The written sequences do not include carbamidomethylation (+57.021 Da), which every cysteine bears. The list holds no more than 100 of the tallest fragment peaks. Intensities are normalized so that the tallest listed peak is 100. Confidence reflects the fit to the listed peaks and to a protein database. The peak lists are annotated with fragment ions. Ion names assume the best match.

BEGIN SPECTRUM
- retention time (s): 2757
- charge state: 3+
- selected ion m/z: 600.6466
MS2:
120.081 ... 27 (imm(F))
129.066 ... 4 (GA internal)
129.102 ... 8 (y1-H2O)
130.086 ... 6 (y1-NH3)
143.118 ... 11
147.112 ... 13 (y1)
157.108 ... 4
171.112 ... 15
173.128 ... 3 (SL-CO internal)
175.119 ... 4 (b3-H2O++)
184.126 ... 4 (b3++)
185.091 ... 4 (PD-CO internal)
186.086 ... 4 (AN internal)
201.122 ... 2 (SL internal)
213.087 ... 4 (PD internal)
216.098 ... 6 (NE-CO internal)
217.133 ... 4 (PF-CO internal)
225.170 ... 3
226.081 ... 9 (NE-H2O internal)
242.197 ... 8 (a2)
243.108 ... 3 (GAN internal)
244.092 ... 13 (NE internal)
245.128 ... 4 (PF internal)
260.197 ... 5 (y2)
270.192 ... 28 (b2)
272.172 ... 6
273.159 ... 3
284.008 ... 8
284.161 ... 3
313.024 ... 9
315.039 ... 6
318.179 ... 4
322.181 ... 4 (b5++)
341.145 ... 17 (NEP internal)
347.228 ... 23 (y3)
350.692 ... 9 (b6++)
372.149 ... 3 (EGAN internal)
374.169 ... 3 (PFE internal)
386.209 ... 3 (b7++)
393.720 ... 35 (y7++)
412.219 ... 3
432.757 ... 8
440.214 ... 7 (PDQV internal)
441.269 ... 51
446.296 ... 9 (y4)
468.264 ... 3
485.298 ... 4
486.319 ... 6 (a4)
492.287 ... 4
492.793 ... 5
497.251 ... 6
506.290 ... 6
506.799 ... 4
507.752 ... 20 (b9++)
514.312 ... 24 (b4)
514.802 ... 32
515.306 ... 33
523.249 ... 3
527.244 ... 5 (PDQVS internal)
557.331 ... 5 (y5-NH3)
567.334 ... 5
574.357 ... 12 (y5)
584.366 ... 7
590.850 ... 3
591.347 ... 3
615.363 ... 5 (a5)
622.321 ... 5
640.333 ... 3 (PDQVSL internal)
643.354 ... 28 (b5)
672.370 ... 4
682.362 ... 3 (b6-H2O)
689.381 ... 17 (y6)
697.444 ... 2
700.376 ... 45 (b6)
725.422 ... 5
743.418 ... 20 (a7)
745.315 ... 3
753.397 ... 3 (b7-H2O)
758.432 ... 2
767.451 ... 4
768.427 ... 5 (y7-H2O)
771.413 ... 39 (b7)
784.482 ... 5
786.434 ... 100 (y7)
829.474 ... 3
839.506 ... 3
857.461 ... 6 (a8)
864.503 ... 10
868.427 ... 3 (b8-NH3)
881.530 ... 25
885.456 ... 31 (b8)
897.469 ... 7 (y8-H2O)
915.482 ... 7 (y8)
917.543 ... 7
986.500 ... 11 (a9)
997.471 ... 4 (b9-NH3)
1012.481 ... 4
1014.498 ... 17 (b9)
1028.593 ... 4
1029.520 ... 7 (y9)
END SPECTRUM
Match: RIPFEGANEPDQVSLK (prob. 0.99)
Protein match: VIP peptides (VIP, P01282)
Taxon: Homo sapiens
Precursor neutral mass: 1798.918 Da

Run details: Species: Homo sapiens. Fragmentation type: HCD.